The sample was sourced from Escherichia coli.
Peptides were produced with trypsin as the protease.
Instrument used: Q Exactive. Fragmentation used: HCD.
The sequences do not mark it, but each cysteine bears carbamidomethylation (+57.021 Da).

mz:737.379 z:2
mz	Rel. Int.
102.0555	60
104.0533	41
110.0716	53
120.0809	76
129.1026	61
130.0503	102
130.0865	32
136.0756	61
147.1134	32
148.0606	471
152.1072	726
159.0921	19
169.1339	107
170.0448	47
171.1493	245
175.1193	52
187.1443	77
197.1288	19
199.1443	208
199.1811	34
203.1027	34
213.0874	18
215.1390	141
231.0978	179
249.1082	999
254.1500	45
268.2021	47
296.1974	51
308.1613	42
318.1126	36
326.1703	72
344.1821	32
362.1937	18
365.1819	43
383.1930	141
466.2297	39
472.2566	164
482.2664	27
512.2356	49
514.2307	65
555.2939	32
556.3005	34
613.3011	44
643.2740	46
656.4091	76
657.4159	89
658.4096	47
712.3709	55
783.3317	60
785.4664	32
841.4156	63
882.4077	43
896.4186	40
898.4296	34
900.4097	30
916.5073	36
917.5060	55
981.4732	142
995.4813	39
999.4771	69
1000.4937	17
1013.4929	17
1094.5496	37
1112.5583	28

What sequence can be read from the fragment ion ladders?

The neutral mass calculated from the precursor m/z 737.379 and charge 2+ is 1472.743 Da.

The y series is read from the C-terminus and starts from water plus a proton (19.018):
y1 148.0606: +129.0428 = E
y2 249.1082: +101.0476 = T
y3 362.1937: +113.0855 = L/I
From the last y ion to the whole peptide (MH+): 1111.56 = a stretch that the mass alone does not identify

Starting from a proton (1.007), the b series reads from the N-terminus:
b2 199.1443: +198.1370 = perhaps V + V
b ion 712.3709: +513.2266 = a stretch that the mass alone does not identify
b ion 841.4156: +129.0447 = E
b ion 898.4296: +57.0140 = G
b ion 999.4771: +101.0475 = T
b ion 1112.5583: +113.0812 = L/I
From the last b ion to the whole peptide (MH+ - H2O): 343.18 = a stretch that the mass alone does not identify

These singly charged ions give only part of the sequence: <gap 198.1370><gap 513.2266>EGTLLTE. Read L as L or I.

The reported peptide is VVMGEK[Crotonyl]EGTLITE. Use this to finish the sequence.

VV accounts for the 198.1370 gap (calc. 198.137).
MGEK[Crotonyl] accounts for the 513.2266 gap (calc. 513.226).
Total: 1472.743 Da calculated, 1472.743 Da from the precursor.

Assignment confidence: 99%
Peak annotations:
  102.06 imm. E
  104.05 imm. M
  130.05 y(1)-18
  148.06 y(1)
  171.15 a(2)
  187.14 int TL-28
  197.13 int TL-18
  199.14 b(2)
  215.14 int TL
  231.10 y(2)-18
  249.11 y(2)
  308.16 int EK[Crotonyl]-18
  318.11 int MGE
  326.17 int EK[Crotonyl]
  344.18 y(3)-18
  362.19 y(3)
  365.18 int GEK[Crotonyl]-18
  383.19 int GEK[Crotonyl]
  512.24 int GEK[Crotonyl]E
  514.23 int MGEK[Crotonyl]
  712.37 b(6)
  841.42 b(7)
  898.43 b(8)
  981.47 b(9)-18
  999.48 b(9)
  1094.55 b(10)-18
  1112.56 b(10)